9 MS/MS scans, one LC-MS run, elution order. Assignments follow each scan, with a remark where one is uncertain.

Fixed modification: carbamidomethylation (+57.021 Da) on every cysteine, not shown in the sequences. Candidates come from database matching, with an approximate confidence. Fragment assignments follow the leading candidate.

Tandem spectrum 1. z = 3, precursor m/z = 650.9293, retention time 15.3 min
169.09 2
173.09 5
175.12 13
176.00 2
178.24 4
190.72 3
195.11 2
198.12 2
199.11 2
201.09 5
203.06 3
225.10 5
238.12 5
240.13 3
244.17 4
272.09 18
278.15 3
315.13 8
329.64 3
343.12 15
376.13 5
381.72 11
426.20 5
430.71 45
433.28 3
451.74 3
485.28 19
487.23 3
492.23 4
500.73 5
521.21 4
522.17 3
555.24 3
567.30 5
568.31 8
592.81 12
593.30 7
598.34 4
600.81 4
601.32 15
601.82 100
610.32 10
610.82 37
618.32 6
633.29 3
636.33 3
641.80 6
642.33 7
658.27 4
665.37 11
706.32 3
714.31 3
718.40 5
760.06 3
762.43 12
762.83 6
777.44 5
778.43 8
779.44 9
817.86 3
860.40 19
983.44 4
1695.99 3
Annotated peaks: y1 +R (175.12) | y4 +CGE (521.21) | y5 +H (658.27) | y5(2+) (329.64) | y8 +PEV (983.44) | y8(2+) (492.23) | b2 +AE (201.09) | b4 +QP (426.20) | y10-98(2+) (555.24) | a2 (173.09)
Proposed peptide: AEQPTESGS[+79.9663]PEVHCGER via the M+1 peak
Probability: 0.70
Close rivals: something unlisted (prob. 0.30)

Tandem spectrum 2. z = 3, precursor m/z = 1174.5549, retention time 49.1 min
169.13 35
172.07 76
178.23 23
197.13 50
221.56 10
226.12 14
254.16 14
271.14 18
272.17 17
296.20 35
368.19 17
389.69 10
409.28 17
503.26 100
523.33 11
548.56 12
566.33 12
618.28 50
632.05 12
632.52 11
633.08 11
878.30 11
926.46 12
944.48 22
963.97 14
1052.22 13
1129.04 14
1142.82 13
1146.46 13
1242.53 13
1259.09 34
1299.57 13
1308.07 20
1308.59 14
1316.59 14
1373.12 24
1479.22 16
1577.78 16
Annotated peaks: y5 (503.26) | y6 +N[+0.9840] (618.28) | y9 +PTK (944.48) | b2 +GN (172.07) | b3 +V (271.14) | b4 +P (368.19) | b6 +VV (566.33) | y9-18 (926.46) | y19-17(2+) (963.97) | b12-18 (1316.59) | int(VP-28) (169.13) | int(VP) (197.13) | int(VPV) (296.20) | int(PVVL) (409.28) | int(PVVLN) (523.33)
Proposed peptide: GNVPVVLNNPY[+79.9663]SENEQSPASGKQSPTKN[+0.9840]GSPSR via the M+1 peak
Probability: 0.60
Close rivals: something unlisted (prob. 0.40)

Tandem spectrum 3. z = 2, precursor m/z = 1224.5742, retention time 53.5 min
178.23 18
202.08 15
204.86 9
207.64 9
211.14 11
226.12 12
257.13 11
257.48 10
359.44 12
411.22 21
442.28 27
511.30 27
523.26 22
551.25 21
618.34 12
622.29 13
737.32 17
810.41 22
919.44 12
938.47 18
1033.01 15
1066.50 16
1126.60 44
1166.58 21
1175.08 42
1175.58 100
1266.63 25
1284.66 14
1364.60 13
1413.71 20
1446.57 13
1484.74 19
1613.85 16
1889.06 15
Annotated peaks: y4 (442.28) | b5 (551.25) | b6 +A (622.29) | b7 +D (737.32) | y5-98 (511.30) | y8-98 (810.41) | y10-98 (938.47) | y14-98 (1413.71) | y15-98 (1484.74) | b10-17 (1066.50) | a5 (523.26) | precursor-98(2+) (1175.08) | int(PL) (211.14) | int(GAP) (226.12) | precursor-98(2+)+i (1175.58)
Proposed peptide: LGDQHADKAFSIQGAPSDS[+79.9663]GPLR via the M+1 peak
Probability: 0.85
Close rivals: something unlisted (prob. 0.15)
Modifications: phosphorylation on S19

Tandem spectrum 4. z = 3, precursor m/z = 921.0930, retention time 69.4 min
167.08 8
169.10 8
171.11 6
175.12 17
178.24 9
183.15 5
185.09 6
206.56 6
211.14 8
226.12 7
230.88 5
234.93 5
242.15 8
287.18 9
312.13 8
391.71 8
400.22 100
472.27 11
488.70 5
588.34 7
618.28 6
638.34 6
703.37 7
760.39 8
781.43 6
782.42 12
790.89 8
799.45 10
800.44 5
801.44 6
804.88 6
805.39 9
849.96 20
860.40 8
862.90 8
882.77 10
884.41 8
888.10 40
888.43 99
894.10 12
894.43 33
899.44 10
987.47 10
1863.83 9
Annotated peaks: y1 +R (175.12) | y4(2+) +ERL (287.18) | y6 +PE (799.45) | y6(2+) (400.22) | b2 +LQ (242.15) | y6-18 (781.43) | y6-17 (782.42) | y6-17(2+) (391.71) | y14-98(2+) (860.40) | b16-98 (1863.83) | precursor-98(3+) (888.10) | precursor-98(3+)+i (888.43)
Proposed peptide: LQNLRASCEALYS[+79.9663]EMDPEERLR via the M+1 peak
Probability: 0.35
Close rivals: LQNLRAS[+79.9663]CEALYSEMDPEERLR via the M+1 peak (prob. 0.25); something unlisted (prob. 0.40)
Same sequence; the site is what is uncertain.

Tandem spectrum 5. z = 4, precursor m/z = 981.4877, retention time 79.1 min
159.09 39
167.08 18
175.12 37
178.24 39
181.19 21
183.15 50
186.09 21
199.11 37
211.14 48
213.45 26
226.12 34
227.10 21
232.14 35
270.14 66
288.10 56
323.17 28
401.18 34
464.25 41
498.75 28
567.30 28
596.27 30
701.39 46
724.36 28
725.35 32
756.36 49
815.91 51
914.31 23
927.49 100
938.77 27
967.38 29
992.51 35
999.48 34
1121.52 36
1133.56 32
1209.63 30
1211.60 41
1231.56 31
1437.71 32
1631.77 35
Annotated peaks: y1 +R (175.12) | y2 +G (232.14) | y6 (701.39) | y8 +PE (927.49) | y8(2+) (464.25) | b3 +TAP (270.14) | y9-98(2+) (498.75) | y11-98 (1211.60) | y15-98(2+) (815.91) | y19-98(2+) (992.51) | int(PAG) (226.12) | int(PPQ) (323.17)
Proposed peptide: TAPLPPAGQATTFQMTLNGKPAPPPQSQS[+79.9663]PEVEQLGR via the M+1 peak
Probability: 0.80
Close rivals: TAPLPPAGQATTFQMTLNGKPAPPPQS[+79.9663]QSPEVEQLGR via the M+1 peak (prob. 0.05); something unlisted (prob. 0.15)
Same sequence; the site is what is uncertain.
Protein: Nuclear pore complex protein Nup98-Nup96 (Nup98, Q6PFD9)

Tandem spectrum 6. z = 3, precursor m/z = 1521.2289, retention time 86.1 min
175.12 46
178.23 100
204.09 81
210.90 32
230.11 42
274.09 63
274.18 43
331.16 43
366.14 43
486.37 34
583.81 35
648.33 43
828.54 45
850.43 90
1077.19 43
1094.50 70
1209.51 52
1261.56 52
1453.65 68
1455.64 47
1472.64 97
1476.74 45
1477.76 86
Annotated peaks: -
Proposed peptide: not identified

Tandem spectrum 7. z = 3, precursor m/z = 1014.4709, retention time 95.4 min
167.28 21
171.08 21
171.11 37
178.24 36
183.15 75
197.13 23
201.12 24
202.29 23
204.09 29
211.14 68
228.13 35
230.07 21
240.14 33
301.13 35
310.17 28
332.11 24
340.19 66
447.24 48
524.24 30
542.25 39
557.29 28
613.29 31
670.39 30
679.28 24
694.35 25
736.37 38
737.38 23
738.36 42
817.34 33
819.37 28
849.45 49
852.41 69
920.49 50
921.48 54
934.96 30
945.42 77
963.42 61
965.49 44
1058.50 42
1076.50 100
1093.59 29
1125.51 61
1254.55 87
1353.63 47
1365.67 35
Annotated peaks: y2 +YK (310.17) | y3 +H (447.24) | y5 +YQ (738.36) | y6 +N (852.41) | y7 +L (965.49) | y8 +C (1125.51) | y9 +E (1254.55) | y10 +V (1353.63) | b2 +LP (211.14) | b9 (963.42) | b10 +L (1076.50) | y4-18 (557.29) | b8-98 (737.38) | b8-18 (817.34) | b9-18 (945.42) | b10-18 (1058.50) | a2 (183.15) | int(AV) (171.11) | int(LN) (228.13) | int(HY) (301.13) | int(PLE) (340.19) | int(PLESD) (542.25) | int(PLESDA) (613.29)
Proposed peptide: LPS[+79.9663]PTATSQLPLESDAVECLNYQHYK
Probability: 0.45
Close rivals: LPSPTAT[+79.9663]SQLPLESDAVECLNYQHYK (prob. 0.15); LPSPT[+79.9663]ATSQLPLESDAVECLNYQHYK (prob. 0.15); LPSPTATS[+79.9663]QLPLESDAVECLNYQHYK (prob. 0.10); something unlisted (prob. 0.15)
Same sequence; the site is what is uncertain.
Protein: Heterogeneous nuclear ribonucleoprotein K (Hnrnpk, P61979)

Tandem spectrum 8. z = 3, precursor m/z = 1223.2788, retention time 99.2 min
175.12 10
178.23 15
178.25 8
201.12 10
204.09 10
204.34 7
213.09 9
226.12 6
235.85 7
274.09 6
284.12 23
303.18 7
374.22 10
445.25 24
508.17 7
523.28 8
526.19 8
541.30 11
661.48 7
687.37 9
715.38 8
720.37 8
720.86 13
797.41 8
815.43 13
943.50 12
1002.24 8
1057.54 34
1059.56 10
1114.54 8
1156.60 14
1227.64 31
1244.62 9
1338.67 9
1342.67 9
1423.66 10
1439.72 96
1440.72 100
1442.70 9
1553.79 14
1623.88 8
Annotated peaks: y1 +R (175.12) | y2 +Q (303.18) | y3 +A (374.22) | y4 +A (445.25) | y6 +LE (687.37) | y7 +Q (815.43) | y8 +Q (943.50) | y9 +N (1057.54) | y10 +V (1156.60) | y11 +A (1227.64) | y12 +D (1342.67) | y13 +P (1439.72) | y13(2+) (720.37) | b2 +SL (201.12) | b5 +S[+79.9663]GT (526.19) | b5-18 (508.17) | b6-98 (541.30) | b11-98 (1114.54) | int(PD) (213.09) | int(PDA) (284.12) | y13+i (1440.72)
Proposed peptide: SLS[+79.9663]GTLTELDDKLSSGLTSGALPDAVNQQLEAAQR via the M+2 peak
Probability: 0.70
Close rivals: SLSGT[+79.9663]LTELDDKLSSGLTSGALPDAVNQQLEAAQR via the M+2 peak (prob. 0.10); S[+79.9663]LSGTLTELDDKLSSGLTSGALPDAVNQQLEAAQR via the M+2 peak (prob. 0.05); something unlisted (prob. 0.15)
Same sequence; the site is what is uncertain.
Protein: Dystonin (Dst, Q91ZU6)

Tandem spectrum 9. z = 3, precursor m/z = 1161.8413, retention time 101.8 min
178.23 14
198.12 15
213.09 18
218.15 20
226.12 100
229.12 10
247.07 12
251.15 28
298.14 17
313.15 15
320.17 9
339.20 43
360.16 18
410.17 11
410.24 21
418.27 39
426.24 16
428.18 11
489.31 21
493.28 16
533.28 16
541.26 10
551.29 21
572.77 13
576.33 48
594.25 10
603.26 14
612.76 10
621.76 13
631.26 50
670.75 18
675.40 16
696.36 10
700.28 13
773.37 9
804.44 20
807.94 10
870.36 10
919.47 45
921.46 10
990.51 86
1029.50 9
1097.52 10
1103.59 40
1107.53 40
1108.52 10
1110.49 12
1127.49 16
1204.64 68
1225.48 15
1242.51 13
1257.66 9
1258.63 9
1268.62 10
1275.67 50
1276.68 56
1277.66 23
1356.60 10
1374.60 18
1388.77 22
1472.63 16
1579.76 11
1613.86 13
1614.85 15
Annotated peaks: y2 +AK (218.15) | y4 +SL (418.27) | y5 +A (489.31) | y6 +S (576.33) | y7 +V (675.40) | y8 +E (804.44) | y9 +D (919.47) | y10 +A (990.51) | y11 +L (1103.59) | y12 +T (1204.64) | y13 +A (1275.67) | y14 +L (1388.77) | y16 +PQ (1613.86) | b2 +HL (251.15) | b5 +S[+79.9663]NV (631.26) | y13-18 (1257.66) | b3-98 (320.17) | b5-98 (533.28) | b6-98 (700.28) | b11-98 (1225.48) | b12-98(2+) (670.75) | a5 (603.26) | int(PQ-28) (198.12) | int(PQ) (226.12) | int(ID) (229.12) | int(DM) (247.07) | int(SPQ) (313.15) | int(PQL) (339.20) | int(IDM) (360.16) | int(PQLA) (410.24) | int(SPQL) (426.24) | int(DSPQ) (428.18) | y13+i (1276.68) | y16+i (1614.85)
Proposed peptide: HLS[+79.9663]NVS[+79.9663]STGS[+79.9663]IDMVDSPQLATLADEVSASLAK
Probability: 0.20
Close rivals: HLS[+79.9663]NVS[+79.9663]S[+79.9663]TGSIDMVDSPQLATLADEVSASLAK (prob. 0.15); HLS[+79.9663]NVSS[+79.9663]TGS[+79.9663]IDMVDSPQLATLADEVSASLAK (prob. 0.15); HLS[+79.9663]NVS[+79.9663]ST[+79.9663]GSIDMVDSPQLATLADEVSASLAK (prob. 0.10); something unlisted (prob. 0.40)
Same sequence; the site is what is uncertain.

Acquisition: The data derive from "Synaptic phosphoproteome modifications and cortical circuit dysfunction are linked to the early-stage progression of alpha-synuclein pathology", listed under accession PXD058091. The sample was prepared from Mus musculus. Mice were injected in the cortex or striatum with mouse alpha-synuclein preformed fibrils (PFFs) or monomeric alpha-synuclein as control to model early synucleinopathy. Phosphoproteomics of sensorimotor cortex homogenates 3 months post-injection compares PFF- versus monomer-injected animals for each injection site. Cortex homogenized in ammonium bicarbonate with inhibitors, acetone precipitated, reduced/alkylated (iodoethanol), barocycler trypsin digestion, C18 desalting, PolyMAC phosphopeptide enrichment; nanoLC C18 160-min gradient, Orbitrap Fusion Lumos DDA HCD. Recorded for this sample: strain: C57; material: sensorimotor cortex homogenate; treatment: alpha-synuclein preformed fibrils; time: 3 months post-injection; extract: phosphopeptide enrichment (PolyMAC). Digestion enzyme: trypsin. Acquisition details: instrument Orbitrap Fusion Lumos, fragmentation HCD.